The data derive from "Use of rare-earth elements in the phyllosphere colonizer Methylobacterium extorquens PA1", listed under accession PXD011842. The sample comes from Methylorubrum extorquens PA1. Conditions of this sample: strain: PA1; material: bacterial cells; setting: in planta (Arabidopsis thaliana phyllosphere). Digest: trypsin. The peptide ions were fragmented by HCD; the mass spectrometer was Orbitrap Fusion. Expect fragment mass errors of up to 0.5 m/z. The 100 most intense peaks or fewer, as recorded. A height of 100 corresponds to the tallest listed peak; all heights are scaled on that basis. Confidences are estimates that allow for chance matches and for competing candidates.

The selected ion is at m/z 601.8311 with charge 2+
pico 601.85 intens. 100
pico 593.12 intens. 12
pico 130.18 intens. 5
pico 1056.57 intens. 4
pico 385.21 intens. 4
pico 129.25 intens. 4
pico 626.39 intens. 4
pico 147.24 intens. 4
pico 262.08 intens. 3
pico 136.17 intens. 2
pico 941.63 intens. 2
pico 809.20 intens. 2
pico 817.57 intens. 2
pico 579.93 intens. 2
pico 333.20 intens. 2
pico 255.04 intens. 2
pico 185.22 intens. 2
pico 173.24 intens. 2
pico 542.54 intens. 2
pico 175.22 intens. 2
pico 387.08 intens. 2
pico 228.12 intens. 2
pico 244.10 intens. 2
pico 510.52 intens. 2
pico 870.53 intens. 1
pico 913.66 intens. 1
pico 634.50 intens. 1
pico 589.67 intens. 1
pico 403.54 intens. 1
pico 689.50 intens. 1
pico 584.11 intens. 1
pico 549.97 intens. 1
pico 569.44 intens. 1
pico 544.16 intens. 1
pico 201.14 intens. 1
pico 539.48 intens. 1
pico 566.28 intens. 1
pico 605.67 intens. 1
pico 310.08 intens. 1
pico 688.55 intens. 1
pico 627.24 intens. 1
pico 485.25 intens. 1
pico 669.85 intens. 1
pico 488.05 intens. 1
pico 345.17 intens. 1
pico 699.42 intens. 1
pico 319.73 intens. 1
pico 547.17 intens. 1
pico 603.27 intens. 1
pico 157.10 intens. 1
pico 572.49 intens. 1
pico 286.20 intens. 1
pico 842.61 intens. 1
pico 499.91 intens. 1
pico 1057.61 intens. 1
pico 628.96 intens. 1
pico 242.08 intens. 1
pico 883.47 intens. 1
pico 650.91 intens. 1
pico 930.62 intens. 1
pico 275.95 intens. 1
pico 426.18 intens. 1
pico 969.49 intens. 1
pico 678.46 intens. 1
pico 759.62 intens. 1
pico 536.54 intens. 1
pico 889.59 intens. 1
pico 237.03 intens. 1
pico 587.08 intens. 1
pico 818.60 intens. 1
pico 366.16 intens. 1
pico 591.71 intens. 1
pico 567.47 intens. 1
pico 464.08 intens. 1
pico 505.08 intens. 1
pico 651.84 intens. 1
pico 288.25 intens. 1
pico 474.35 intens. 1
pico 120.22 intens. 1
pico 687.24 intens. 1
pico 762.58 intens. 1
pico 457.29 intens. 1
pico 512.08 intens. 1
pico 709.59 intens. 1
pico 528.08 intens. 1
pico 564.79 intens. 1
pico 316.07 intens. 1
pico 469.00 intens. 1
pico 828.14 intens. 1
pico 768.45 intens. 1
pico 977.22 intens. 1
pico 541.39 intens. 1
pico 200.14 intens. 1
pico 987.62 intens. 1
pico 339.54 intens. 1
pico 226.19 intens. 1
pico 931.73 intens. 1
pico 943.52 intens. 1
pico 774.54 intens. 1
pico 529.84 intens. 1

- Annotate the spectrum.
    147.24 y1+
  262.08 y2+
  333.20 y3+
  385.21 b3+
  569.44 b5+
  626.39 b6+
  870.53 b8+
  941.63 b9+
  1056.57 b10+
  244.10 y2-H2O+
  316.07 y3-NH3+
  541.39 a5+
  593.12 parent-H2O++
  120.22 imm F
  627.24 b6+ 13C
  1057.61 b10+ 13C

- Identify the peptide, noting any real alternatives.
  RLDALGPFADK (very high)

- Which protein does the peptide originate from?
  Translation initiation factor 2 (KEC54_03975, A0AAX3WIZ5), residues 625 to 635 (not unique: other genes encoding it, 1).

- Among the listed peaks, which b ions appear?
  b3, b5, b6, b8, b9 and b10.